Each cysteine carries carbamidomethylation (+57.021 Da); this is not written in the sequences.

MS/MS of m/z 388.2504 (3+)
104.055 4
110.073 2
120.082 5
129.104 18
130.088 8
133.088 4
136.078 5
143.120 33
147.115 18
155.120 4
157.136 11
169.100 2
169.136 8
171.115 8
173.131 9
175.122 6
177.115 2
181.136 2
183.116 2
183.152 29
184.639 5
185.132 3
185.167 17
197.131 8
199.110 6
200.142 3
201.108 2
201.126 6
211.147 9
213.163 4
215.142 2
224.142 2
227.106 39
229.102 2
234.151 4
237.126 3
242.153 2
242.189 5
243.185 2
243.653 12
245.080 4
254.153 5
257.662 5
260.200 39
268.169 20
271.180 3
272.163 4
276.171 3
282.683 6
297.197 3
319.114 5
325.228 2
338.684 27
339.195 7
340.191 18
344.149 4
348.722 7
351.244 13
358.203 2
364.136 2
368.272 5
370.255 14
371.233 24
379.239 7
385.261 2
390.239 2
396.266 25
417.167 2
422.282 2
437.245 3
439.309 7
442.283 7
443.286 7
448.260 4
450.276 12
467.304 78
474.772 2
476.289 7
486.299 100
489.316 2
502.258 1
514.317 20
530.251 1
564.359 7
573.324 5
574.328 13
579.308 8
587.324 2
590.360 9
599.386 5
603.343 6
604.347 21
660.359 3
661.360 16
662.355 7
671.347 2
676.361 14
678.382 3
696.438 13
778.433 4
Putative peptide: KAPVAPIPEIK
How sure: secure, 99%
Modified residues: none; Elemental formula: C55H95N13O14; Calculated monoisotopic mass: 1161.7121 Da; Mass error: +14.8 ppm; Explained intensity: 46%; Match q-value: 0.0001; Source protein: Daptomycin-sensing surface protein LiaX (liaX, A0AAW9JQL8)
Identified fragments:
m/z 129.104: y1-18
m/z 130.088: y1-17
m/z 147.115: y1
m/z 183.116: b2-17
m/z 200.142: b2
m/z 242.189: y2-18
m/z 243.653: y4(2+)
m/z 260.200: y2
m/z 268.169: APV internal
m/z 282.683: b6(2+)
m/z 297.197: b3
m/z 340.191: IPE internal
m/z 348.722: y6(2+)
m/z 368.272: a4
m/z 371.233: y3-18
m/z 379.239: b4-17
m/z 396.266: b4
m/z 437.245: PIPE internal
m/z 439.309: a5
m/z 450.276: b5-17
m/z 467.304: b5
m/z 486.299: y4
m/z 564.359: b6
m/z 599.386: y5
m/z 696.438: y6

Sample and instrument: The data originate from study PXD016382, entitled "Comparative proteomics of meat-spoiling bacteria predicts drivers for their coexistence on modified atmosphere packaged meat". Recorded for this sample: material: bacterial cells; medium: meat simulation medium; time: exponential growth phase. Enzymatic digestion was performed using trypsin. The peptide ions were fragmented by HCD; the mass spectrometer was Q Exactive HF-X.